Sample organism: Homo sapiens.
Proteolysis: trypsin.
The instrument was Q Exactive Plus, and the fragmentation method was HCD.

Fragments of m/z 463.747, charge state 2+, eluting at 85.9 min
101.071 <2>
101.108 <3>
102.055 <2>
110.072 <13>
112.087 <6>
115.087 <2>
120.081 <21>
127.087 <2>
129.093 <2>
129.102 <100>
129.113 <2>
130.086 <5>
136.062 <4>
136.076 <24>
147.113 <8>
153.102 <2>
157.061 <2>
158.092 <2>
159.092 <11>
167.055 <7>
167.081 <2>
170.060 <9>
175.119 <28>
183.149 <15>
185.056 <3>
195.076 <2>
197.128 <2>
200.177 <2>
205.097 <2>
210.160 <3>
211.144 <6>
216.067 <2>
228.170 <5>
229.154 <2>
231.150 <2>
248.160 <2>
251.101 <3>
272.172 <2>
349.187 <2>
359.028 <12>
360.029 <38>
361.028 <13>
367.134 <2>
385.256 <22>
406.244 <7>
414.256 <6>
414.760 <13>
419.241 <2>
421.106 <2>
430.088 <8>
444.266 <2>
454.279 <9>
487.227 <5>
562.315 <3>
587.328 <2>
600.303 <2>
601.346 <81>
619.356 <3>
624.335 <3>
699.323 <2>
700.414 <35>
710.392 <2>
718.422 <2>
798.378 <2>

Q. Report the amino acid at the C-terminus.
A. Arginine, symbol R.

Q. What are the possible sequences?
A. KVFS(+79.97)PIR
How sure: secure

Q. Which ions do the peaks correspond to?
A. 101.108 = a1, 112.087 = imm R-NH3, 120.081 = imm F, 129.113 = imm R, 158.092 = y1-NH3, 175.119 = y1, 200.177 = a2, 210.160 = b2-H2O, 211.144 = b2-NH3, 228.170 = b2, 385.256 = y3, 414.760 = parent-H3PO4²⁺, 454.279 = y4-H3PO4, 601.346 = y5-H3PO4, 699.323 = y5, 700.414 = y6-H3PO4

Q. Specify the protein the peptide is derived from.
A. Histone-lysine N-methyltransferase 2A (KMT2A, Q03164), residues 739 to 745.